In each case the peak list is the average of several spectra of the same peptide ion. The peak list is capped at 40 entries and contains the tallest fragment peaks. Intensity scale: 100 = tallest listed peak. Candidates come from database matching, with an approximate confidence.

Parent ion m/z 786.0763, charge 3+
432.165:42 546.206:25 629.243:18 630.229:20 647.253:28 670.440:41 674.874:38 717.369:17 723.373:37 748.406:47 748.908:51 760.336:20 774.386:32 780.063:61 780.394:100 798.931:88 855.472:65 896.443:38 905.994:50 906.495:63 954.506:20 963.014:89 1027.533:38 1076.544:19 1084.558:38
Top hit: STNENTLTFGGQHALDPLTVLK [90%]
Modified residues: none | Theoretical neutral mass: 2355.2070 Da | Intensity explained: 90% | Order not shown by the fragments: S1-T2, G10-D16, P17-K22
Annotation: [(780.39, "parent-NH3+++"), (963.01, "y18++"), (798.93, "y15++"), (855.47, "y16++"), (906.50, "y17++ isotope"), (780.06, "parent-H2O+++"), (748.91, "y14++ isotope"), (905.99, "y17++"), (748.41, "y14++"), (432.17, "b4"), (670.44, "y6"), (1084.56, "y20++"), (1027.53, "y19++"), (674.87, "y13++"), (723.37, "y20+++"), (647.25, "b6"), (546.21, "b5"), (630.23, "b6-NH3"), (760.34, "b7"), (954.51, "y18-NH3++"), (629.24, "b6-H2O")]

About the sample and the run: The material is from Zea mays. Peptides were fragmented with CID.